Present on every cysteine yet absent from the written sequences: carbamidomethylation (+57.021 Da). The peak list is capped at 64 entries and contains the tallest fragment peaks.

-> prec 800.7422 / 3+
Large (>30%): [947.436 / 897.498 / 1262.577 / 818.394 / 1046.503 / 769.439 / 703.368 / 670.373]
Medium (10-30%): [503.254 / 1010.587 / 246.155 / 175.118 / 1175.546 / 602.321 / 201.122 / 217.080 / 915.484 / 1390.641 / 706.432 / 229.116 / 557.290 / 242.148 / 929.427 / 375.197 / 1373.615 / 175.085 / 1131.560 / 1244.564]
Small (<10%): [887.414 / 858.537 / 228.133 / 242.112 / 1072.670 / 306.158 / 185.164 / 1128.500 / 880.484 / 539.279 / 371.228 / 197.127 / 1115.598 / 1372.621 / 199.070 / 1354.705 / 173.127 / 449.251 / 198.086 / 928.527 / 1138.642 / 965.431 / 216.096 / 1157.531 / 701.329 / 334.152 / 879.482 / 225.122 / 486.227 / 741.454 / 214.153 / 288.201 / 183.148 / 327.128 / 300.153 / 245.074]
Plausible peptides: {"KLEADLVQIQSEVEDTVQEAR": 0.90}
Elemental formula: C101H170N28O39
Calculated monoisotopic mass: 2399.2180 Da
Share of listed intensity explained: 82%
Measured neutral mass: 2399.205 Da
Residues the ladder does not order: K1-E3, A4-D5
Annotation: 173.127 internal TV-CO | 175.118 y1 | 198.086 internal QS-H2O | 199.070 internal SE-H2O | 201.122 internal TV | 214.153 internal QI-CO | 216.096 internal QS | 217.080 internal SE | 228.133 internal VQ | 229.116 internal DL | 242.148 internal QI | 245.074 internal ED | 246.155 y2 | 300.153 internal ADL | 371.228 b3 | 375.197 y3 | 449.251 b8^2 | 486.227 y4-NH3 | 503.254 y4 | 539.279 b5-H2O | 557.290 b5 | 602.321 y5 | 670.373 b6 | 703.368 y6 | 769.439 b7 | 818.394 y7 | 879.482 b8-H2O | 897.498 b8 | 929.427 y8-H2O | 947.436 y8 | 1010.587 b9 | 1046.503 y9 | 1138.642 b10 | 1157.531 y10-H2O | 1175.546 y10 | 1244.564 y11-H2O | 1262.577 y11 | 1354.705 b12 | 1372.621 y12-H2O | 1373.615 y12-NH3 | 1390.641 y12

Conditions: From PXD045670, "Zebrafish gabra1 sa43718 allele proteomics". Sample: Danio rerio. Proteomics of whole brain homogenates from zebrafish larvae carrying the gabra1 sa43718 nonsense allele compared with wildtype siblings. Pools of nine brains per genotype with two biological replicates were analysed to find proteins with abnormal expression after loss of gabra1 function. Sample conditions: material: whole brain homogenate. Protease used: trypsin. Spectrometer: Q Exactive.